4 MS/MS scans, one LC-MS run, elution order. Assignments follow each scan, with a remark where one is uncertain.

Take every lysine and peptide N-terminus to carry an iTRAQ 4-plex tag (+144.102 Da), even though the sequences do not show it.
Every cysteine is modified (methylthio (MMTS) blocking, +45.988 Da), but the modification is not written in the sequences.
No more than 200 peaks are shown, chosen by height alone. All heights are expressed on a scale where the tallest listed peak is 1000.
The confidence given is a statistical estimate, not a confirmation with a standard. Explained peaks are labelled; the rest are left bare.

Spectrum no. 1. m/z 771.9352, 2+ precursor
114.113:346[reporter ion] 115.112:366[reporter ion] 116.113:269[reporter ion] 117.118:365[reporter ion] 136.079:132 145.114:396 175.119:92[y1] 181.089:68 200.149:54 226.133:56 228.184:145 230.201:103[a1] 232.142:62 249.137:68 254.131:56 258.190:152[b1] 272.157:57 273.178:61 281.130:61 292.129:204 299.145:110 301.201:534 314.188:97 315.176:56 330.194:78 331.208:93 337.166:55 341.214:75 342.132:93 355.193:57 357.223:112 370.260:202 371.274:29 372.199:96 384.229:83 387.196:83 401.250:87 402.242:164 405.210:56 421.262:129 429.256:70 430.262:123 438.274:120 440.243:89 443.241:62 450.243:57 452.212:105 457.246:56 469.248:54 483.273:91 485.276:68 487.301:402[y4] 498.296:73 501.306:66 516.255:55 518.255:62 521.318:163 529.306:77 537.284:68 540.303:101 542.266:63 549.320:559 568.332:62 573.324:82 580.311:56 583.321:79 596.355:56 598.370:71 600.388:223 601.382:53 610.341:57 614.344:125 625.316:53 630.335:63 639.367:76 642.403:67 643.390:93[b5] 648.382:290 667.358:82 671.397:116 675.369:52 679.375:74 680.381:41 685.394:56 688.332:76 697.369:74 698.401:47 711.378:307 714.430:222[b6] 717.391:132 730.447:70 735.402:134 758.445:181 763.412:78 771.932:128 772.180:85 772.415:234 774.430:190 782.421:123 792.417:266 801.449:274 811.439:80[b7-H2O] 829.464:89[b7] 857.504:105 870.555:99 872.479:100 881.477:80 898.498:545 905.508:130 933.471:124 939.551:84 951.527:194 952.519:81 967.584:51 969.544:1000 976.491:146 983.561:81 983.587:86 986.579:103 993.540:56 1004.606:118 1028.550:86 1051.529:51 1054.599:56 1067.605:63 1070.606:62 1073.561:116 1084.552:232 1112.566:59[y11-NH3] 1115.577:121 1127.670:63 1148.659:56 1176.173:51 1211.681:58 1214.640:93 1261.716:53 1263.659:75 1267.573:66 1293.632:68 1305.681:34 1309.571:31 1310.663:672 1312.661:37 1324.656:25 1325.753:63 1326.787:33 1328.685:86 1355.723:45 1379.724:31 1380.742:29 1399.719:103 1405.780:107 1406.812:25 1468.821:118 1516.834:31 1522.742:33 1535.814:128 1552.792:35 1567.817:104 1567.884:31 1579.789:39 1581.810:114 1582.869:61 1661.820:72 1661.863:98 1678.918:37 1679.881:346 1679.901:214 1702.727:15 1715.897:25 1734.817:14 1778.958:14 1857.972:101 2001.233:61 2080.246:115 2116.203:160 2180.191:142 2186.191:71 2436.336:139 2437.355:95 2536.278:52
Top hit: IRAASADVQAQLR (confidence 0.40)

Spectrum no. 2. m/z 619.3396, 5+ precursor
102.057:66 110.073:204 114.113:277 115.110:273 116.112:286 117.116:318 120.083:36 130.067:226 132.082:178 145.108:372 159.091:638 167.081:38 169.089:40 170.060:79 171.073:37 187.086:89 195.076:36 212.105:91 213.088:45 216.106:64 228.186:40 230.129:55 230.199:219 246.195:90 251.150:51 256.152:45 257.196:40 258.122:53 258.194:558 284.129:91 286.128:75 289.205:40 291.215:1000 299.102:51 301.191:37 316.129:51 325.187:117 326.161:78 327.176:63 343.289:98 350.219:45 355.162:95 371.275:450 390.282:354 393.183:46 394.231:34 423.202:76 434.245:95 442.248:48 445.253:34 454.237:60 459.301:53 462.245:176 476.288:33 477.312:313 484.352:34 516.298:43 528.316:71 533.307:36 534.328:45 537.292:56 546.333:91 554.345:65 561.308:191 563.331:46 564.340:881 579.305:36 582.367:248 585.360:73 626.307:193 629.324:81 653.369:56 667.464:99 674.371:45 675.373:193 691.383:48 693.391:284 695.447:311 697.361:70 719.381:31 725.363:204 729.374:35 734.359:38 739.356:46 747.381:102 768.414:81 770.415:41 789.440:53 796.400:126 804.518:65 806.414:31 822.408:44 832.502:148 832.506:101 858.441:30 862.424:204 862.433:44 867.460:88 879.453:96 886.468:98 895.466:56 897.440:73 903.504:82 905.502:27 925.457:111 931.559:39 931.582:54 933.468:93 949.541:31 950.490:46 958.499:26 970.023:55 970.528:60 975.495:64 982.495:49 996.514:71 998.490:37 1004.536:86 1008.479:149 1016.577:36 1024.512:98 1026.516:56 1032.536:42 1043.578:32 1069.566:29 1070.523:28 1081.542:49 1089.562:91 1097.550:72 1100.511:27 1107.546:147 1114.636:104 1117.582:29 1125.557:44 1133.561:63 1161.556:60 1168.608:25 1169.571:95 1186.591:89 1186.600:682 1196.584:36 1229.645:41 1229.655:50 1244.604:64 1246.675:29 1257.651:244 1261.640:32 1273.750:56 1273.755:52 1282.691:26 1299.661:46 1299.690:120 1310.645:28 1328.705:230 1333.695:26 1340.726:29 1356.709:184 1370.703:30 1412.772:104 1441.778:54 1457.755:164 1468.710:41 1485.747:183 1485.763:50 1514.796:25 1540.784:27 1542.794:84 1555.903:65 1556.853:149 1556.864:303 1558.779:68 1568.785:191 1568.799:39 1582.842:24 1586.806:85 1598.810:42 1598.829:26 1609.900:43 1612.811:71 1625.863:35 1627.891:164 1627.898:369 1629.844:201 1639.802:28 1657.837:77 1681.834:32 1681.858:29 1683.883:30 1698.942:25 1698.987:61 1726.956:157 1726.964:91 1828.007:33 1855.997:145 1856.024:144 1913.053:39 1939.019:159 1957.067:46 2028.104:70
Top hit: no confident match

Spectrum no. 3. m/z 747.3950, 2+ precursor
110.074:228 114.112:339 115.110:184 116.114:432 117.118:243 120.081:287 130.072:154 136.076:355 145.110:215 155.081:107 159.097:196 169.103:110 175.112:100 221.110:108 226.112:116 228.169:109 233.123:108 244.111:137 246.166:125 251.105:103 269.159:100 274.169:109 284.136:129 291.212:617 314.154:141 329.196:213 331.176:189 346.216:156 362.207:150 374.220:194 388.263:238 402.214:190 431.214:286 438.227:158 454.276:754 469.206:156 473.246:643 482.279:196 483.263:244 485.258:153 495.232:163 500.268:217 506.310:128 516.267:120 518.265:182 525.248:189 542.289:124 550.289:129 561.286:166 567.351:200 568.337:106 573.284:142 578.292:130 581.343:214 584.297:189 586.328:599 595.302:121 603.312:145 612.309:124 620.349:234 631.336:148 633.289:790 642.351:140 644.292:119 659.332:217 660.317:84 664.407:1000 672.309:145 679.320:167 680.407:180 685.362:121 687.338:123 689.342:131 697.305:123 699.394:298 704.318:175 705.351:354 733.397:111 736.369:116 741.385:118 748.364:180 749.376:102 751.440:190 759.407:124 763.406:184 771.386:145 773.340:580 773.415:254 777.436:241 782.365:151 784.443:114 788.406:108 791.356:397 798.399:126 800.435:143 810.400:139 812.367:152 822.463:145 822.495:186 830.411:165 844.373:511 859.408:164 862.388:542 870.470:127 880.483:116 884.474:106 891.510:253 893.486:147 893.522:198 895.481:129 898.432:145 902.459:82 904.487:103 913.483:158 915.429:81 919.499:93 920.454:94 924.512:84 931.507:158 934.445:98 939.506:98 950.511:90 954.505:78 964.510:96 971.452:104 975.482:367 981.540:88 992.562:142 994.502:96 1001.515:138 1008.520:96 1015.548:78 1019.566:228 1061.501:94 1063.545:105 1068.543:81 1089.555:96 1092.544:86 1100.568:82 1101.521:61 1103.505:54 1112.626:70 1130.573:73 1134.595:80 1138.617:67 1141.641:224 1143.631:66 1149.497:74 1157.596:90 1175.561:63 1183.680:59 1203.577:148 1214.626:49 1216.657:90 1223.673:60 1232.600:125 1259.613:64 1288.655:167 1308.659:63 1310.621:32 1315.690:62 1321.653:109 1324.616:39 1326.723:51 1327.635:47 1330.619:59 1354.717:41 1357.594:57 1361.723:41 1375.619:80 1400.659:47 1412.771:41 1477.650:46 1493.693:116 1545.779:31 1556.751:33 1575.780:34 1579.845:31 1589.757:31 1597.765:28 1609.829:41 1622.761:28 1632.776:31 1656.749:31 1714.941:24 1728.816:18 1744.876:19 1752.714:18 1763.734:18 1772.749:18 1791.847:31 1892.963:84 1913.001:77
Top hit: not identified

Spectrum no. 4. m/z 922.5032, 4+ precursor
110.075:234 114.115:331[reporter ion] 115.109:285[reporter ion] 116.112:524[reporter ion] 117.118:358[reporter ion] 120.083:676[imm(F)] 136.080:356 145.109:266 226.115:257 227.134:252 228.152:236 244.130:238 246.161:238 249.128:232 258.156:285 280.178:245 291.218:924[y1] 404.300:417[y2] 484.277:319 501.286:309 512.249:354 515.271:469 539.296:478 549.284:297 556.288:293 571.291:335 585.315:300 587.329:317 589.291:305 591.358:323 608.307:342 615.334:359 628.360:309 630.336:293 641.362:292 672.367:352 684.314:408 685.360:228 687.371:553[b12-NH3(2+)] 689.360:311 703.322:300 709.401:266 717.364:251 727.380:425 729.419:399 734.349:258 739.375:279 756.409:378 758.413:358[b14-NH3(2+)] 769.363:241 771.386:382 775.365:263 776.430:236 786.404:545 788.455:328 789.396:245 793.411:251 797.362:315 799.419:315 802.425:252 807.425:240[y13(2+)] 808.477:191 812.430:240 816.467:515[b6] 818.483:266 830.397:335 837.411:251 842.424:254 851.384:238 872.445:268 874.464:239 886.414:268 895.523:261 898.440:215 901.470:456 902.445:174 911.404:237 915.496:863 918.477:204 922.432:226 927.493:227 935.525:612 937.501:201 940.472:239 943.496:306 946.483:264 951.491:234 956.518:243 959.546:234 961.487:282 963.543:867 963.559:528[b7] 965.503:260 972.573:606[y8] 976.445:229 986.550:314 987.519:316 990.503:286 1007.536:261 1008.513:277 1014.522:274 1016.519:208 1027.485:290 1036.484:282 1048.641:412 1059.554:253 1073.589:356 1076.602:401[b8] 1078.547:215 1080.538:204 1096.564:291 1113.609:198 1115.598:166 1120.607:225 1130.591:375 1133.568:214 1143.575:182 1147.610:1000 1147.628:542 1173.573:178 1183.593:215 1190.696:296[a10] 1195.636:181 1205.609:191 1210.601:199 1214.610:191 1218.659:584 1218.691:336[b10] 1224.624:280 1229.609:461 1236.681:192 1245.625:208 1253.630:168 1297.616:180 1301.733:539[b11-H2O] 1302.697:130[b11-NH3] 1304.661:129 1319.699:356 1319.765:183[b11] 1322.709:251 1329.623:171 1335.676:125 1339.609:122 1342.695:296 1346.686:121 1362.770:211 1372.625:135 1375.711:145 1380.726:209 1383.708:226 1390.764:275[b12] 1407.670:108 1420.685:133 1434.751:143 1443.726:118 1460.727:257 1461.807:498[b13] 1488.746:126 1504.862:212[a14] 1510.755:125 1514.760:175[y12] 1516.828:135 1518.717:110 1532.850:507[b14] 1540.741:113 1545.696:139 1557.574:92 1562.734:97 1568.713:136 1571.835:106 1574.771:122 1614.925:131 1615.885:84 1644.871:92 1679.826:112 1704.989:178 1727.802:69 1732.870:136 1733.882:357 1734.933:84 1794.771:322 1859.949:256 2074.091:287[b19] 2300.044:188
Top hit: RLPSAFFLAATAAAAEQNVVMYFTGPATELLK (confidence 0.35)

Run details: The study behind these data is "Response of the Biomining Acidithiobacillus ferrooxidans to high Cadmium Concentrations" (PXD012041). The material is from Acidithiobacillus ferrooxidans ATCC 53993. The sample: strain: ATCC 53993; material: cells; itraq mix: control (114), adapted to 100 mM CdSO4 (115), 60 min shock in 75 mM CdSO4 (116). The proteins underwent trypsin digestion. Instrument for these spectra: TripleTOF 5600.